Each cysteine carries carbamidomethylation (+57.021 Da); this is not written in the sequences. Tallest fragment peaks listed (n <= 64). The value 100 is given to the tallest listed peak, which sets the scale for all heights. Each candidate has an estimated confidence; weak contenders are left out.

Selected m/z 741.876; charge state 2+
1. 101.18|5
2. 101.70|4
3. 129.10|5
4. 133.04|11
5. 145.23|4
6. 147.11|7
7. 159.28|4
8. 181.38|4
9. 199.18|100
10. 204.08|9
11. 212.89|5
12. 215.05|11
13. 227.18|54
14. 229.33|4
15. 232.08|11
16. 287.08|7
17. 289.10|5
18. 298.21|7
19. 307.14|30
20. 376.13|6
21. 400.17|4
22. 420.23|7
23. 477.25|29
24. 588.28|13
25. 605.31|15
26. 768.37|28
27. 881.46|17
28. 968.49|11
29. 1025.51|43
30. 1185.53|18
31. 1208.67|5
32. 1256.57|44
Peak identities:
199.18 a(2)
227.18 b(2)
1256.57 y(11)
1025.51 y(9)
307.14 y(2)
477.25 y(4)
768.37 y(6)
1185.53 y(10)
881.46 y(7)
605.31 y(5)
588.28 y(5)-NH3
133.04 immonium C(cam)
968.49 y(8)
232.08 int(AC)
204.08 int(AC-CO)
420.23 y(3)
147.11 y(1)
298.21 b(3)
376.13 int(ACGS)
129.10 y(1)-H2O
289.10 int(ACG)
Candidate: LIACGSLYQGICK
Chance of being right: 99%
Next best: none
Modifications: only the fixed ones
Elemental formula: C64H107N17O19S2
Calculated monoisotopic mass: 1481.7371 Da
Explained intensity: 89%
Backbone bonds with an ion: 11 of 12
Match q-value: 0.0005
Precursor neutral mass: 1481.737 Da
Residues the ladder does not order: none

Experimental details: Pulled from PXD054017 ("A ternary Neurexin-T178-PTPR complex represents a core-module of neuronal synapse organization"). The study's record names Mus musculus and Rattus norvegicus. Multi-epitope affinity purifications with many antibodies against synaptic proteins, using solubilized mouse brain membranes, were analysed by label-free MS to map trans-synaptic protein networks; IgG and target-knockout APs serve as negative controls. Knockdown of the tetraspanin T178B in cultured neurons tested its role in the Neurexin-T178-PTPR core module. Experimental condition: genotype: T178B knockdown (shRNA); treatment: affinity purification with anti-PTPRS; method: Q Exactive HF-X, HCD top25. Proteolysis: trypsin.